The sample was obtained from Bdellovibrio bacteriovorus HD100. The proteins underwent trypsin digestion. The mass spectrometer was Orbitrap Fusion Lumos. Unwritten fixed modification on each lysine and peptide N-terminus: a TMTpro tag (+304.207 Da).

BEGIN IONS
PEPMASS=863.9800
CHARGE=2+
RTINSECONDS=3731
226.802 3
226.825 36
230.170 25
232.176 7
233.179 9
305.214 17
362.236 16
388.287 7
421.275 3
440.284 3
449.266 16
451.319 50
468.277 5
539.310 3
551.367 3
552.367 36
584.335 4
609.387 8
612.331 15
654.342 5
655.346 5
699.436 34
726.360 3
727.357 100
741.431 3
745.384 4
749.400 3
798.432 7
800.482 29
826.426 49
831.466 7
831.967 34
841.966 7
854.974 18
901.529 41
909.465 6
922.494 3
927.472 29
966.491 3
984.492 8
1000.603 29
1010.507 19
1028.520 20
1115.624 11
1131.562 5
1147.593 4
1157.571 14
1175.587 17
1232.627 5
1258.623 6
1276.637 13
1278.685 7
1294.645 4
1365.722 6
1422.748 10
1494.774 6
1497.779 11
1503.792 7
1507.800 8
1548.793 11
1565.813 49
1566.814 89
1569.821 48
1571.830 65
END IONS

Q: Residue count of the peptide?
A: Residue count: 10.

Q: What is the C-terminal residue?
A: Residue: lysine (K).

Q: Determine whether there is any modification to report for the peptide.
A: No modifications to list.

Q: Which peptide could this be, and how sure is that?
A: GSYDVTTFTK (very strong)

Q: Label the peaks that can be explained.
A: 451.319 is y1 | 552.367 is y2 | 699.436 is y3 | 800.482 is y4 | 901.529 is y5 | 1000.603 is y6 | 1115.624 is y7 | 1278.685 is y8 | 1365.722 is y9 | 362.236 is b1 | 449.266 is b2 | 612.331 is b3 | 727.357 is b4 | 826.426 is b5 | 927.472 is b6 | 1028.520 is b7 | 1175.587 is b8 | 1276.637 is b9 | 909.465 is b6-H2O | 1010.507 is b7-H2O | 1157.571 is b8-H2O | 1258.623 is b9-H2O | 421.275 is a2 | 584.335 is a3 | 798.432 is a5 | 1147.593 is a8 | 854.974 is prec-H2O++ | 305.214 is cleaved tag

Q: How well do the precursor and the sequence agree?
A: A theoretical m/z of 863.9790 puts the error at +1.2 ppm.

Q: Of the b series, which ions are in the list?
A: b1, b2, b3, b4, b5, b6, b7, b8 and b9.

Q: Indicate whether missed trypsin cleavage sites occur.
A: No.